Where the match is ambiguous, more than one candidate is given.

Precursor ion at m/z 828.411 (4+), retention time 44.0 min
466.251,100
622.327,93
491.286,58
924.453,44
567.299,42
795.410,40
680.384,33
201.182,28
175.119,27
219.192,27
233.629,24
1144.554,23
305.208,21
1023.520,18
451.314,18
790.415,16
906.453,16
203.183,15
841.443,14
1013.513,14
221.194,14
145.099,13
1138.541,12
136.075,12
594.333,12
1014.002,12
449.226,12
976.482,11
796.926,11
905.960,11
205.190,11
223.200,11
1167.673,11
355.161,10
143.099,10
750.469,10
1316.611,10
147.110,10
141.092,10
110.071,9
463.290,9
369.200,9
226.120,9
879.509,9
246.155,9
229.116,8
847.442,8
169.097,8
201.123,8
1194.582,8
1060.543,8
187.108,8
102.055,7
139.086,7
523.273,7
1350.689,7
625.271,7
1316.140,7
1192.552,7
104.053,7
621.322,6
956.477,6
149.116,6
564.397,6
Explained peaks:
m/z 175.119: y1
m/z 369.200: y3
m/z 466.251: y4
m/z 233.629: y4^2
m/z 567.299: y5
m/z 680.384: y6
m/z 795.410: y7
m/z 924.453: y8
m/z 1023.520: y9
m/z 1138.541: y10
m/z 491.286: b1
m/z 622.327: b2
m/z 790.415: b4
m/z 847.442: b5
m/z 976.482: b6
m/z 1192.552: b8
m/z 841.443: b10^2
m/z 905.960: b11^2
m/z 956.477: b12^2
m/z 1013.513: b13^2
m/z 1144.554: b15^2
m/z 1316.140: b18^2
m/z 449.226: y4-NH3
m/z 906.453: y8-H2O
m/z 463.290: a1
m/z 594.333: a2
m/z 169.097: int(PA)
m/z 201.123: int(VE-CO)
m/z 226.120: int(PAG)
m/z 229.116: int(VE)
m/z 355.161: int(PAGE)
m/z 102.055: imm(E)
m/z 104.053: imm(M)
m/z 110.071: imm(H)
Best hit: (itraq8)-WMPAGETDGK(itraq8)ETNFDVEDLTPGHR
Certainty: 99%
Modifications: an iTRAQ 8-plex tag on the N-terminus and an iTRAQ 8-plex tag on K10 | Theoretical neutral mass: 3309.6186 Da | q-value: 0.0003 | Source protein: Projectin (C7M84_009914, A0A423T5F8) | Location: 1571-1594 | Taxon: Penaeus vannamei | Observed mass: 3309.615 Da | Order not shown by the fragments: P3-A4, T7-D8, G9-K10, G22-H23

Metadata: Sample species: Penaeus vannamei. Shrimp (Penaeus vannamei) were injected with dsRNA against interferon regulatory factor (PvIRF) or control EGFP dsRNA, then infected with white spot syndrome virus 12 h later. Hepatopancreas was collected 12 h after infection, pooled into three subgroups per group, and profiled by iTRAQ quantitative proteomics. Experimental condition: material: hepatopancreas; treatment: white spot syndrome virus infection; time: 12 h post infection. Digestion protease: trypsin. Which instrument? Q Exactive HF.